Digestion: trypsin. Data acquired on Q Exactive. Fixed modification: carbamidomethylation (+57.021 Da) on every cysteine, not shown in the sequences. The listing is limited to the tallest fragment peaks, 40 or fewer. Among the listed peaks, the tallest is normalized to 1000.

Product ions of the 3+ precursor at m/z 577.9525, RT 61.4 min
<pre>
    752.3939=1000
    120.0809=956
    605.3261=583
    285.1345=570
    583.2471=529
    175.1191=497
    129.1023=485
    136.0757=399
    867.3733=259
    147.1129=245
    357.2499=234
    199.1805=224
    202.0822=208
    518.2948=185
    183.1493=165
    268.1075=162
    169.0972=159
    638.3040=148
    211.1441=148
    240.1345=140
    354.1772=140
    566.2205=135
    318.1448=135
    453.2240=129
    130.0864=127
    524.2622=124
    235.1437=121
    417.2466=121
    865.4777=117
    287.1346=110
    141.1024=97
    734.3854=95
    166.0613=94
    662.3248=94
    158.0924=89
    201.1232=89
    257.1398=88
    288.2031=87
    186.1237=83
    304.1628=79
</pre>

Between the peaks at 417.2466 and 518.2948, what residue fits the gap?
Observed difference: 101.0482. Matching residue: threonine (T). Residue mass: 101.0477.

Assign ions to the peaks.
ion	m/z
y6	752.39
imm(F)	120.08
y5	605.33
b2	285.13
int(PAANND)	583.25
y1	175.12
b8	867.37
y4	518.29
int(PA)	169.10
b6	638.30
int(PAA)	240.13
int(PAAN)	354.18
b4	453.22
b5	524.26
y3	417.25
y7	865.48
y2-NH3	287.13
int(PA-CO)	141.10
y6-H2O	734.39
y1-NH3	158.09
a2	257.14
y2	304.16

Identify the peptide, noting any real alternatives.
#1 FHPAANNDIFSTIER	0.99

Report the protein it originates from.
CoA-substrate-specific enzyme activase domain protein (TDE_1695, Q73M16), residues 1314 to 1328.

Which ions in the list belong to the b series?
b2, b4, b5, b6 and b8.